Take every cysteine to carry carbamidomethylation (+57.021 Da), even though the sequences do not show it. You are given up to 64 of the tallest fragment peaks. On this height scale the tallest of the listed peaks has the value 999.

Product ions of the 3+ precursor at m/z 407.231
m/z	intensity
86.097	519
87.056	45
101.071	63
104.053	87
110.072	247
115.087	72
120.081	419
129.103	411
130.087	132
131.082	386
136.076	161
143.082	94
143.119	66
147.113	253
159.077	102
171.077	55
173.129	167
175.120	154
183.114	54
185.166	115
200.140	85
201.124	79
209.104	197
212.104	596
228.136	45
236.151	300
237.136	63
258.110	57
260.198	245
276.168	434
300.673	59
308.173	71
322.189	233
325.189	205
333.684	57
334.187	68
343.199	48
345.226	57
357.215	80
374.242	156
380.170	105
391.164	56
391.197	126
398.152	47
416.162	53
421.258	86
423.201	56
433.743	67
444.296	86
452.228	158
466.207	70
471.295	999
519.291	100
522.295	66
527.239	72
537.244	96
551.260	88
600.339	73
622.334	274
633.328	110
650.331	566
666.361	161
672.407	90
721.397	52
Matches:
1. IAHVDGGVPNIK (fairly high, 90%)
2. LAHVDGGVPNIK (very low, 10%)
PTMs: none
Formula: C54H90N16O16
Calculated monoisotopic mass: 1218.6721 Da
Annotated peaks, assuming the first: 471.295: y4 | 650.331: b7 | 86.097: imm L/I | 129.103: y1-H2O | 236.151: y4++ | 147.113: y1 | 110.072: imm H | 260.198: y2 | 322.189: b3 | 325.189: int(PNI) | 374.242: y3 | 130.087: y1-NH3 | 421.258: b4 | 357.215: y3-NH3 | 308.173: int(AHV) | 423.201: int(AHVD) | 87.056: imm N
Another precursor seems to contribute: HGQGFAGLYNR, charge 3, m/z 407.20; its peaks: 175.120: y1 | 380.170: b4 | 452.228: y3 | 527.239: b5 | 622.334: y5

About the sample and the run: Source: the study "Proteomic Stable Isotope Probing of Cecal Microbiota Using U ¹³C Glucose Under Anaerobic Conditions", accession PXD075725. Proteins extracted from anaerobic cultures, FASP trypsin digestion (30 kDa filters), desalted; 1 µg peptides on XSelect CSH C18 nanoLC, 90 min gradient, Orbitrap Fusion DDA, HCD MS2 at 30,000 resolution, 5 m/z isolation window. Conditions of this sample: organism: mouse cecal microbiota; treatment: 100% U-13C glucose labelling; medium: deoxygenated M9 medium with 0.3 g/L sodium thioglycolate; setting: anaerobic incubation. Proteins were subjected to digestion with trypsin. Measured on Orbitrap Fusion Lumos (HCD).